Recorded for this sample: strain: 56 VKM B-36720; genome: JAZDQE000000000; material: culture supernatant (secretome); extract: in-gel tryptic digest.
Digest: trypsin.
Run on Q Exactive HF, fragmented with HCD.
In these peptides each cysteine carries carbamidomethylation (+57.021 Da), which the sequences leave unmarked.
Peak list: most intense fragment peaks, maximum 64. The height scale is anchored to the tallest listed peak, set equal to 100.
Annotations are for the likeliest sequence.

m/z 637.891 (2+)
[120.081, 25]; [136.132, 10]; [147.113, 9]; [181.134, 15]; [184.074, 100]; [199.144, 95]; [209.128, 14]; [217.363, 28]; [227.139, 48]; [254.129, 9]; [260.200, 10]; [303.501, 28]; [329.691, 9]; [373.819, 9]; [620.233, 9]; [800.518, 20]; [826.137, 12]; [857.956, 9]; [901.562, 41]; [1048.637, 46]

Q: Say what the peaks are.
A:
  147.113 y1
  260.200 y2
  800.518 y7
  901.562 y8
  1048.637 y9
  227.139 b2
  209.128 b2-18
  199.144 a2
  120.081 imm(F)

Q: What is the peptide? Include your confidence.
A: [Acetyl]-AIFTSILNLLK (99%)

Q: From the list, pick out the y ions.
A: y1, y2, y7, y8 and y9.

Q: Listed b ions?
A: b2.

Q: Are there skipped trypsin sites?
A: Count: 0.

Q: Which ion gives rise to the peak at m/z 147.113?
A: The signal at m/z 147.113 corresponds to y1, namely the last residue (K), charge 1+.